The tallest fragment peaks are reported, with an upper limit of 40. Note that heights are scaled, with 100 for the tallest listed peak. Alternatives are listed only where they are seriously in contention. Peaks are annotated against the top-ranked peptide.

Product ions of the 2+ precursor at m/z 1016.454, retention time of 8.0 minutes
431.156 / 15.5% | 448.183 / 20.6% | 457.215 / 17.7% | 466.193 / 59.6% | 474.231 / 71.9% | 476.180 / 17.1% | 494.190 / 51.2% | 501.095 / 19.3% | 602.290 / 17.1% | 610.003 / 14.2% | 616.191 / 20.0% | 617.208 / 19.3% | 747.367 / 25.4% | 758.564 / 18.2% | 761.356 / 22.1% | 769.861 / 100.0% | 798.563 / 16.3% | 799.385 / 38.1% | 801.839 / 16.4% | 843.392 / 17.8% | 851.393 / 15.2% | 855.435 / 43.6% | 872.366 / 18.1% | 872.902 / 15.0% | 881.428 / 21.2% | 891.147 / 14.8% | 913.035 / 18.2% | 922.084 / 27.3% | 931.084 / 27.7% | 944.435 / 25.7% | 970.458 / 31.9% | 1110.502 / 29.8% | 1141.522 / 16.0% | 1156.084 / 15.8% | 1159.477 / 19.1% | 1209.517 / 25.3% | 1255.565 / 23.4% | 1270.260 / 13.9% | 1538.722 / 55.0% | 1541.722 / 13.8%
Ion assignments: y16^2 = 769.86, y4 = 474.23, a5 = 466.19, y16 = 1538.72, b5 = 494.19, y9 = 855.44, y10 = 970.46, y13 = 1255.57, y16-NH3^2 = 761.36, y6 = 602.29, b5-H2O = 476.18, y12 = 1141.52, y17^2 = 851.39
Potential peptides:
1. GDTGYP[Oxidation]GLNGNDGPVGAP[Oxidation]GER, 40%
2. other, 60%

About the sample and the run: The origin of the sample is Drosophila melanogaster. Sample details: material: cells. Protein cleavage by trypsin. Acquired on Q Exactive HF with HCD.